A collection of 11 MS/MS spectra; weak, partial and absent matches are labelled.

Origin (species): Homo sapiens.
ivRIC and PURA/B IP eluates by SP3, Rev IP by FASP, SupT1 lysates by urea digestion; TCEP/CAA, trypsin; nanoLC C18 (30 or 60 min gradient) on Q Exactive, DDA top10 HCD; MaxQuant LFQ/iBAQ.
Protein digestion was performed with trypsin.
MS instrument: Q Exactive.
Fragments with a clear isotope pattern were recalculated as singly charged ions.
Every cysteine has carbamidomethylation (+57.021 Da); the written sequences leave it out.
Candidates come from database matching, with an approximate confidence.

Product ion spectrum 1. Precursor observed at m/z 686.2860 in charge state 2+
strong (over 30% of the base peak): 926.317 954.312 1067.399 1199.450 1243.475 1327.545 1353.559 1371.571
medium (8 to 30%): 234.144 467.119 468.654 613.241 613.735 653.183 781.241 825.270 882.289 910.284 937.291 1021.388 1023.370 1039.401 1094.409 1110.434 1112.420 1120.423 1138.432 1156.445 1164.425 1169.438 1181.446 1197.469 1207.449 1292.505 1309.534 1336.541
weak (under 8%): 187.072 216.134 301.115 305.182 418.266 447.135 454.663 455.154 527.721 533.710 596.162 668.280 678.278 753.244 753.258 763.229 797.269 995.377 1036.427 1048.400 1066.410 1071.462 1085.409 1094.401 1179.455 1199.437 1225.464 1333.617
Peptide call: no reliable match

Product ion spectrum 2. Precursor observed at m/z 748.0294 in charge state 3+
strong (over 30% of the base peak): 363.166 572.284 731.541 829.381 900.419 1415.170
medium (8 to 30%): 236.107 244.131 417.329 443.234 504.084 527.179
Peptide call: YAQLGPSSPEQLAAGAEEGGGPR
Confidence: 0.60
Fragment assignments: 363.166 (b3), 443.234 (y5), 572.284 (y6), 829.381 (y9), 900.419 (y10)

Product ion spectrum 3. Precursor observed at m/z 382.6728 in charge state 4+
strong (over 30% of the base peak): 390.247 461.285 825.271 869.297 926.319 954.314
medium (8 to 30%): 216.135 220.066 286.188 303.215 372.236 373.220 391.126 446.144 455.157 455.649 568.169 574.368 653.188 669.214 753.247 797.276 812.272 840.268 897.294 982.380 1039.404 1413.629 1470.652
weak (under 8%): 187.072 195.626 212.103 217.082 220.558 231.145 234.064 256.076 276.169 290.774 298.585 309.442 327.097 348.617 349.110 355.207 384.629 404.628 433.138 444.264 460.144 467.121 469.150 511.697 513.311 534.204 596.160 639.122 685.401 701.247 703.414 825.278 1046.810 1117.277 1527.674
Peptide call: GGGEQETQELASKR and a calcium ion in place of two protons (+37.947 Da), position not fixed by the fragments
Confidence: 0.90
Fragment assignments: 195.626 (y3^2), 216.135 (int(SK)), 231.145 (y4^2), 286.188 (y2-17), 303.215 (y2), 372.236 (y3-18), 373.220 (y3-17), 390.247 (y3), 461.285 (y4), 467.121 (b5), 568.169 (a6), 574.368 (y5), 596.160 (b6), 685.401 (y6-18), 703.414 (y6), 797.276 (a8), 825.271 (b8), 926.319 (a9), 954.314 (b9), 1413.629 (y12), 1470.652 (y13), 1527.674 (precursor)

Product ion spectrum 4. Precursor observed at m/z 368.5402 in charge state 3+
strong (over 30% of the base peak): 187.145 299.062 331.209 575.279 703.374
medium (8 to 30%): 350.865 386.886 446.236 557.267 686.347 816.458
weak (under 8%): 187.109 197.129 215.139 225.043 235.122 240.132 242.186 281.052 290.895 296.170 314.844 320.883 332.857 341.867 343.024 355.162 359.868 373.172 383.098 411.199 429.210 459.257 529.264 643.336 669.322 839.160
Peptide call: SVTLKEDGVR
Confidence: 0.99
Precursor error: +0.5 ppm; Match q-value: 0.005
Fragment assignments: 187.109 (b2), 187.145 (int(TL-28)), 197.129 (int(TL-18)), 215.139 (int(TL)), 242.186 (int(LK)), 331.209 (y3), 355.162 (int(KED-18)), 373.172 (int(KED)), 429.210 (y4-17), 446.236 (y4), 459.257 (y8^2), 557.267 (y5-18), 575.279 (y5), 686.347 (y6-17), 703.374 (y6), 816.458 (y7)

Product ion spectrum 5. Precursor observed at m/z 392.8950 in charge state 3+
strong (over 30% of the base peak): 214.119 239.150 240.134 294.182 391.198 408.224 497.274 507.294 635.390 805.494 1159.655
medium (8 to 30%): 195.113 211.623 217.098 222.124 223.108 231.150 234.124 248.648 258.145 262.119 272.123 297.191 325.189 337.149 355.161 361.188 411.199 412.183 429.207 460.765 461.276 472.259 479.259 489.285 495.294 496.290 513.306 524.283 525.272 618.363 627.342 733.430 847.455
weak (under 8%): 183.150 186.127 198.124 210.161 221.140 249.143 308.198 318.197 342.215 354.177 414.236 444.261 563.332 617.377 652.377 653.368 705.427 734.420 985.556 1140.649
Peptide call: QKN(+0.98)GIKVNFK
Confidence: 0.99
Precursor error: -2.6 ppm; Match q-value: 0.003
Fragment assignments: 214.119 (int(VN)), 234.124 (int(NF-28)), 239.150 (b2-18), 240.134 (b2-17), 262.119 (int(NF)), 294.182 (y2), 318.197 (y5^2), 342.215 (int(KVN)), 354.177 (b3-18), 355.161 (b3-17), 361.188 (int(VNF)), 391.198 (y3-17), 408.224 (y3), 411.199 (b4-18), 412.183 (b4-17), 414.236 (int(KN(+0.98)GI)), 429.207 (b4), 460.765 (y8^2), 489.285 (y4-18), 507.294 (y4), 524.283 (b5-18), 525.272 (b5-17), 618.363 (y5-17), 635.390 (y5), 652.377 (b6-18), 653.368 (b6-17), 805.494 (y7)

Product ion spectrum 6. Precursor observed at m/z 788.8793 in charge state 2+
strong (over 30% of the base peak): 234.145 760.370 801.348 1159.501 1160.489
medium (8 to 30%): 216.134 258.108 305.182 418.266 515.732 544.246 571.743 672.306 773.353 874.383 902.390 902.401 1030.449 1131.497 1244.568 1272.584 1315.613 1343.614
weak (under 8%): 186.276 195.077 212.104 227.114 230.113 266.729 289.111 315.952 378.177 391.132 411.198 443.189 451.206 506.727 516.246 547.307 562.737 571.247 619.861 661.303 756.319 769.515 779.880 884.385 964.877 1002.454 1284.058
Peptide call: SRGGGEQETQELASK
Confidence: 0.99
Precursor error: -3.1 ppm; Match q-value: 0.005
Fragment assignments: 212.104 (int(TQ-18)), 216.134 (y2-18), 227.114 (b2-17), 230.113 (int(TQ)), 234.145 (y2), 258.108 (int(EQ)), 305.182 (y3), 418.266 (y4), 443.189 (b9-17^2), 506.727 (b10-18^2), 515.732 (b10^2), 544.246 (b6), 547.307 (y5), 571.247 (b11-18^2), 571.743 (b11-17^2), 672.306 (b7), 773.353 (a8), 779.880 (precursor-18^2), 801.348 (b8), 884.385 (b9-18), 902.401 (b9), 1002.454 (a10), 1030.449 (b10), 1131.497 (a11), 1159.501 (b11), 1272.584 (b12), 1315.613 (y13-18), 1343.614 (b13)

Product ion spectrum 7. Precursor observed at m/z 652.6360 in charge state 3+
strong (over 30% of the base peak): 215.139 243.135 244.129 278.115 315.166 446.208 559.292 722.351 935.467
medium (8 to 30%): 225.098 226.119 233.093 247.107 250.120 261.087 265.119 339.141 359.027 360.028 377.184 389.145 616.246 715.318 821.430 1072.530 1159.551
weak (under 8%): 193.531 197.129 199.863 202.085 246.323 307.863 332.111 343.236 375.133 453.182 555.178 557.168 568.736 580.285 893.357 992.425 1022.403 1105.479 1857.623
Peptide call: LEYNYNSHNVYIMAD(-18.01)K
Confidence: 0.90
Precursor error: -1.1 ppm; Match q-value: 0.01
Fragment assignments: 202.085 (int(NS)), 215.139 (a2), 225.098 (int(SH)), 226.119 (y2-18), 243.135 (b2), 244.129 (y2), 250.120 (int(YN-28)), 278.115 (int(YN)), 315.166 (y3), 339.141 (int(NSH)), 377.184 (int(NVY)), 446.208 (y4), 453.182 (int(NSHN)), 559.292 (y5), 580.285 (y10^2), 722.351 (y6), 821.430 (y7), 935.467 (y8), 1072.530 (y9), 1159.551 (y10)

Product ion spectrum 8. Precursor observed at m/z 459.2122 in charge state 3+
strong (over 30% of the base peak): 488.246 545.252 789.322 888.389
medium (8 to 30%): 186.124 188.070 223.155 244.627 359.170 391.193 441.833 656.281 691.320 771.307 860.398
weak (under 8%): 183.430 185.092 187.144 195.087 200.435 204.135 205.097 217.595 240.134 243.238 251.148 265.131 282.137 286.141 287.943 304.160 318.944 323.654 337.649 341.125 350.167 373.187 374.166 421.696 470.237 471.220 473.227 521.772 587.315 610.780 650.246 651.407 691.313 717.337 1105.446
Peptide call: HIQKEDVPSER with a calcium ion in place of two protons (+37.947 Da); the site is not settled
Confidence: 0.90
Fragment assignments: 185.092 (int(PS)), 223.155 (a2), 244.627 (y4^2), 251.148 (b2), 304.160 (y2), 337.649 (b5^2), 373.187 (y3-18), 374.166 (y3-17), 391.193 (y3), 470.237 (y4-18), 471.220 (y4-17), 488.246 (y4), 587.315 (y5), 610.780 (y10-18^2), 656.281 (b5-18), 771.307 (b6-18), 789.322 (b6), 860.398 (a7), 888.389 (b7)

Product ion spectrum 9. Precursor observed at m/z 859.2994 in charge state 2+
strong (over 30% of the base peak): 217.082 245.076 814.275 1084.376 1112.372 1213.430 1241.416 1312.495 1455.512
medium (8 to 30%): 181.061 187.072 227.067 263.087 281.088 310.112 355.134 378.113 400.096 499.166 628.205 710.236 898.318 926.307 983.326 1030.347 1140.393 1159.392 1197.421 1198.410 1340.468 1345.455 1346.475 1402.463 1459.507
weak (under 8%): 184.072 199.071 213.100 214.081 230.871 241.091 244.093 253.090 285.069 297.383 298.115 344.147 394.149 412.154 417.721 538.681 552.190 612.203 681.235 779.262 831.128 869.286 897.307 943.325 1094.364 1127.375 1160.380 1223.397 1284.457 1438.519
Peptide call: GGGSGGGEESEGEEVDED + a sodium ion in place of a proton (+21.982 Da) (site open)
Confidence: 0.90
Fragment assignments: 187.072 (int(GE)), 199.071 (int(ES-18)), 217.082 (int(ES)), 241.091 (b4-18), 244.093 (int(GGE)), 245.076 (y2-18), 263.087 (y2), 298.115 (b5-18), 344.147 (int(EVD)), 355.134 (b6-18), 378.113 (y3), 412.154 (b7-18), 898.318 (a11), 926.307 (b11), 943.325 (y8), 983.326 (b12), 1030.347 (y9), 1084.376 (a13), 1094.364 (b13-18), 1112.372 (b13), 1159.392 (y10), 1223.397 (b14-18), 1241.416 (b14), 1312.495 (a15), 1340.468 (b15), 1345.455 (y12), 1402.463 (y13), 1455.512 (b16), 1459.507 (y14)

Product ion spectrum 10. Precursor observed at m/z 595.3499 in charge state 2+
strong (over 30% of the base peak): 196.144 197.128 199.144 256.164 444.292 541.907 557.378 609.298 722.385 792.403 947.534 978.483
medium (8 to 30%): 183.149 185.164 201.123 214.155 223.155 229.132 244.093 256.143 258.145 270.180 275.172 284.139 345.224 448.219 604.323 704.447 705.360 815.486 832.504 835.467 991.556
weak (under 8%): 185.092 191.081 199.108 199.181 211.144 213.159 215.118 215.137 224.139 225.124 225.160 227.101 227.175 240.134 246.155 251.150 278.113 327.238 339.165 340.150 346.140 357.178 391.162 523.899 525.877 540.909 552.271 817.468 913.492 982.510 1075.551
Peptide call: VVGVLLGSW(+3.99)QK
Confidence: 0.90
Precursor error: -1.2 ppm; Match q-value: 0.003
Fragment assignments: 199.144 (b2), 256.164 (b3), 258.145 (y2-17), 270.180 (int(GVL)), 275.172 (y2), 448.219 (y3-17), 552.271 (y4), 609.298 (y5), 705.360 (y6-17), 722.385 (y6), 817.468 (y7-18), 835.467 (y7), 991.556 (y9)

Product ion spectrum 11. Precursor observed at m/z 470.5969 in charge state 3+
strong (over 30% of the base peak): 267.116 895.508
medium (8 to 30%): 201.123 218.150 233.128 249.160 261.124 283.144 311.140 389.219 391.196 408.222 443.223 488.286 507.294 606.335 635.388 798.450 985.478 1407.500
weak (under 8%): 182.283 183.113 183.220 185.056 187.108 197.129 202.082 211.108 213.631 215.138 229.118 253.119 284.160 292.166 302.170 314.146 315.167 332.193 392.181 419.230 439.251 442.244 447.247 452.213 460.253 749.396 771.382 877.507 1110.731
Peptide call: NSITVPYKVW(+3.99)AK
Confidence: 0.90
Precursor error: -1.8 ppm; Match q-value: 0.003
Fragment assignments: 185.056 (b2-17), 201.123 (y2-17), 202.082 (b2), 218.150 (y2), 284.160 (int(SIT-18)), 302.170 (int(SIT)), 315.167 (b3), 389.219 (int(PYK)), 391.196 (y3-17), 408.222 (y3), 488.286 (int(VPYK)), 507.294 (y4), 635.388 (y5), 749.396 (int(PYKVW(+3.99)A)), 798.450 (y6), 895.508 (y7)